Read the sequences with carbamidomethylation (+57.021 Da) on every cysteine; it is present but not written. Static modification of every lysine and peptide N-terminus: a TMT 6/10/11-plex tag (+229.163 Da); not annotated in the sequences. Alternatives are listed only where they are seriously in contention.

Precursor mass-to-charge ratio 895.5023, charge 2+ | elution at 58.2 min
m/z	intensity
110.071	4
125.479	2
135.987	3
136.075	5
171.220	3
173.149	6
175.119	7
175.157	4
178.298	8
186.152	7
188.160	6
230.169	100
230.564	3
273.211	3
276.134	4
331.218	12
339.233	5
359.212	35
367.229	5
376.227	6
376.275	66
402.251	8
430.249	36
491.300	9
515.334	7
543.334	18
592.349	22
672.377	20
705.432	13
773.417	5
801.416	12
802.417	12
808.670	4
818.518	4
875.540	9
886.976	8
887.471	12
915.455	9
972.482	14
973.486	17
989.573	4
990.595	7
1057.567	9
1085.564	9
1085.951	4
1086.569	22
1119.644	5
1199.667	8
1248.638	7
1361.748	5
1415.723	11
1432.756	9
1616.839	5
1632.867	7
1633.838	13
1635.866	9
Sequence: EALEENGIITDK (99%)
Monoisotopic mass: 1788.9875 Da | Mass error: +1.4 ppm | Explained intensity: 68% | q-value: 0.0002 | Protein's organism: Mus musculus | Stretches of unproven order: none
Peak labels:
  230.169 tag ion
  331.218 a1
  359.212 b1
  376.275 y1
  402.251 a2
  430.249 b2
  491.300 y2
  515.334 a3
  543.334 b3
  592.349 y3
  672.377 b4
  705.432 y4
  773.417 a5
  801.416 b5
  802.417 b5 isotope
  818.518 y5
  875.540 y6
  915.455 b6
  972.482 b7
  973.486 b7 isotope
  989.573 y7
  1057.567 a8
  1085.564 b8

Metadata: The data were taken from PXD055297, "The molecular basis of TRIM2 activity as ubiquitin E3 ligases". The study covers Homo sapiens and Mus musculus. The sample: method: TMT isobaric labelling, high pH reversed-phase fractionation, nanoLC-MS/MS DDA; fraction: fraction 7. Protease for the digest: trypsin. Note that fragmentation was by HCD.